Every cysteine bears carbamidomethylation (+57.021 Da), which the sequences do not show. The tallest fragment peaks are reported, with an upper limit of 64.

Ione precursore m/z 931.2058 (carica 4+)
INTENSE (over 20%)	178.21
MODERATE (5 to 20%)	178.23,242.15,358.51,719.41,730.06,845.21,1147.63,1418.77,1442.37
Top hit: SETMCLAQLFLQSGTAYECLSALGEK[+114.0429]GLVQFR
P(correct): 0.60
Precursor neutral mass: 3720.794 Da
Fragment ions:
719.41  y6
1147.63  y9
1418.77  y12

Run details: The biological source of the sample is Homo sapiens. Experimental condition: strain: HEK293T; material: cells; genotype: mysterin RING finger and RZ finger mutant (H4014N/H4509A) overexpression; extract: K-ε-GG ubiquitin remnant peptide enrichment. The digesting enzyme was trypsin. Spectra from Orbitrap Fusion Lumos, fragmentation method HCD.